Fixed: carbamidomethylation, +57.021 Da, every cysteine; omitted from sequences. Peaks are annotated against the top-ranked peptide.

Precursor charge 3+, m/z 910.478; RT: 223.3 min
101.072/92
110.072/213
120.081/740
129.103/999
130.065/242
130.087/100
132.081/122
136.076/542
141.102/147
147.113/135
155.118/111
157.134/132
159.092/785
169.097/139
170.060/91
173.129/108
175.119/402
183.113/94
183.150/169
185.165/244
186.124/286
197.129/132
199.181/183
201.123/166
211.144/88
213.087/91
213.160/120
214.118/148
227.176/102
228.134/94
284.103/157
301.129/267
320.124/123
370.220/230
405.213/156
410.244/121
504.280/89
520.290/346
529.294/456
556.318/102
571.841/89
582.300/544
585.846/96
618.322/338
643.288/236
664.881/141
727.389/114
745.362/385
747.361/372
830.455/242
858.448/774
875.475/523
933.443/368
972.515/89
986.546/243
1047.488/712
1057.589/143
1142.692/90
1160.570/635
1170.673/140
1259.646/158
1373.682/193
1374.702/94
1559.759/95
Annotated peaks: imm(W) (159.09), b7 (858.45), y8 (1047.49), y9 (1160.57), b5 (582.30), imm(Y) (136.08), b9^2+ (529.29), y1 (175.12), b6 (745.36), y6 (747.36), y7 (933.44), b9-H2O^2+ (520.29), y5 (618.32), a2 (186.12), int. WN (301.13), int. VI-CO (185.17), b8 (986.55), a7 (830.46), b3 (370.22), y11 (1373.68), int. VT (201.12), y10 (1259.65), y3 (405.21), b2 (214.12), b9 (1057.59), b10 (1170.67), int. VI (213.16), b12-NH3^2+ (727.39), int. VT-CO (173.13), y12 (1559.76), int. VT-H2O (183.11), int. IN (228.13), int. PD (213.09), y4 (504.28)
First choice: NVRPDYLKAIWNVINWENVTER
Reliability: 99%
Monoisotopic mass: 2728.4085 Da | Bond coverage: 18 of 21 | Protein: Superoxide dismutase [Mn], mitochondrial (SOD2, P04179) | Position in protein: 195-216 | Neutral mass: 2728.412 Da | Order taken from the database: N1-V2, P4-D5, T20-E21

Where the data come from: Sample species: Homo sapiens. Proteome study of primary human endothelial cells and fibroblasts activated with interleukin 1-beta, fractionated into secreted, cytoplasmic and nuclear proteins to define cell type-specific inflammatory signatures. This dataset holds the cytoplasmic fraction of stimulated dermal fibroblasts only. Recorded for this sample: material: primary fibroblasts; treatment: interleukin 1-beta; extract: cytoplasmic fraction; method: Q Exactive, data-dependent, label-free. Proteins were digested with trypsin. These are HCD spectra.